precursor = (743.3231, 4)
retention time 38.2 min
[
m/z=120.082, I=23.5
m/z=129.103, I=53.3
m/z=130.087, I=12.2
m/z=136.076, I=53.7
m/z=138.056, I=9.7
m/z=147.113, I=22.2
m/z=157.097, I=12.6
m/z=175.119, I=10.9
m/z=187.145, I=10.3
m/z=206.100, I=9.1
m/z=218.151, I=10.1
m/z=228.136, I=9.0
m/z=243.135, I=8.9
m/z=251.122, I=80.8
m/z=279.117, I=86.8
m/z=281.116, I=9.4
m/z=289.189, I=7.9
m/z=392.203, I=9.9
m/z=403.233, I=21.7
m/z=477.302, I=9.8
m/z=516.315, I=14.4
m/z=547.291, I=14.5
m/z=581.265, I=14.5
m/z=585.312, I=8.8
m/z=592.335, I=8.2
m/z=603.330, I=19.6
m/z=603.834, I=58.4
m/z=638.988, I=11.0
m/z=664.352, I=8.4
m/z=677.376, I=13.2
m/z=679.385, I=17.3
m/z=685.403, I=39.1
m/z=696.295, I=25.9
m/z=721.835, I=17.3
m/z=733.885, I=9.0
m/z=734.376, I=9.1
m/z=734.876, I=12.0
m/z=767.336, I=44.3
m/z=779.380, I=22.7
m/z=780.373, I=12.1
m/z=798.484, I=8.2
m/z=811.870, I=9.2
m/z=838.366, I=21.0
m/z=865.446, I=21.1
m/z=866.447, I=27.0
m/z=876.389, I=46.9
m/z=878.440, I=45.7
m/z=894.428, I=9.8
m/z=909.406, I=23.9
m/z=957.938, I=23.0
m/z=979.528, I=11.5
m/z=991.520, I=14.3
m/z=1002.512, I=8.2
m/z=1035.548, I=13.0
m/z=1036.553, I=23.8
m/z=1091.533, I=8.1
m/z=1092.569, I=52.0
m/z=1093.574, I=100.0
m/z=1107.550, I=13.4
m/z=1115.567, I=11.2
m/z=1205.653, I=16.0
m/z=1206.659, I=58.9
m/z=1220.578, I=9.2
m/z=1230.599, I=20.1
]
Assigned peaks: 136.076 is imm. Y, 876.389 is b(14)^2, 767.336 is y(6), 696.295 is y(5), 909.406 is y(8), 838.366 is y(7), 581.265 is y(4), 175.119 is y(1), 811.870 is b(13)^2
Candidate: LDKELDDYREESEEYM(ox)AAADEYNR [fairly confident, 90%]
Calculated mass: 2969.2509 Da
Share of listed intensity explained: 17%
Cleavages seen: 8 of 23
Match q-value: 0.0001
Organism: Homo sapiens
Observed mass: 2969.263 Da
Likely co-fragmented peptide: MFIGGLSWDTTKK, 2+, precursor 742.39. Ions: 147.113 is y(1), 279.117 is b(2), 392.203 is b(3), 477.302 is y(4), 592.335 is y(5), 865.446 is y(7), 1035.548 is y(9), 1092.569 is y(10), 1205.653 is y(11)

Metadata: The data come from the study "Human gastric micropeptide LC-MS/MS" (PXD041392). The sample derives from Homo sapiens. Proteins were digested with trypsin. Instrument and fragmentation method: Orbitrap Fusion Lumos, HCD.